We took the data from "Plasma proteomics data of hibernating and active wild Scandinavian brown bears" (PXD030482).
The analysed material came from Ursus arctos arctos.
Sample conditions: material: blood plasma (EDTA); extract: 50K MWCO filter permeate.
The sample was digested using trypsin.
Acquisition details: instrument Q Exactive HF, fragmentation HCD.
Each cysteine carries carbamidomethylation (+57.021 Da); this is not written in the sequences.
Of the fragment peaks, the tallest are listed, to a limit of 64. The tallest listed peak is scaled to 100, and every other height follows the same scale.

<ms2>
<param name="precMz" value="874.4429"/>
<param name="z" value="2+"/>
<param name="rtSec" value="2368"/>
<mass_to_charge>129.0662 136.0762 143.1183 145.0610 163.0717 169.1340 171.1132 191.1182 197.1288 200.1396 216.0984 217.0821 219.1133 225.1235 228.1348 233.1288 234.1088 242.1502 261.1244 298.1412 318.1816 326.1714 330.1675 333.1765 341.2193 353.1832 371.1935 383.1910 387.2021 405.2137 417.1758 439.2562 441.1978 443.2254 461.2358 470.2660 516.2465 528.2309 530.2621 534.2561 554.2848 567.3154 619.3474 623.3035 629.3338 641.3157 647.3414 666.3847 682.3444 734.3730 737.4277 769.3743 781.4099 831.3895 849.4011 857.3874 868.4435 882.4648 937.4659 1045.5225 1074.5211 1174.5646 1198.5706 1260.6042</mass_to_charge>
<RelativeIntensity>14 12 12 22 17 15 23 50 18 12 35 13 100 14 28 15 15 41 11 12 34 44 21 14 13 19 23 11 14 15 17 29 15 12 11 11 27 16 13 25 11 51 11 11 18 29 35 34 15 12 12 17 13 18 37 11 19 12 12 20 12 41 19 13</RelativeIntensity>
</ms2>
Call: AFVSELSDPVELQVAGS [very strong]
Modified residues: none; Molecular formula: C77H122N18O28; Theoretical neutral mass: 1746.8676 Da; Mass error: +2.1 ppm; Share of listed intensity explained: 76%; Bonds covered: 13 of 16; Precursor neutral mass: 1746.871 Da; Stretches of unproven order: A1-F2, P9-V10, G16-S17
Matched peaks:
163.0717: y2 +GS
234.1088: y3 +A
333.1765: y4 +V
461.2358: y5 +Q
219.1133: b2 +AF
318.1816: b3 +V
405.2137: b4 +S
534.2561: b5 +E
647.3414: b6 +L
734.3730: b7 +S
849.4011: b8 +D
1045.5225: b10 +PV
1174.5646: b11 +E
145.0610: y2-H2O
216.0984: y3-H2O
443.2254: y5-H2O
882.4648: y9-NH3
387.2021: b4-H2O
516.2465: b5-H2O
629.3338: b6-H2O
831.3895: b8-H2O
191.1182: a2
619.3474: a6
129.0662: int(AG)
143.1183: int(VA-CO)
169.1340: int(PV-CO)
171.1132: int(VA)
197.1288: int(PV)
200.1396: int(QV-CO)
217.0821: int(SE)
228.1348: int(QV)
242.1502: int(LQ)
326.1714: int(PVE)
330.1675: int(SEL)
341.2193: int(LQV)
353.1832: int(ELQ-H2O)
371.1935: int(ELQ)
439.2562: int(PVEL)
441.1978: int(DPVE)
567.3154: int(PVELQ)
666.3847: int(PVELQV)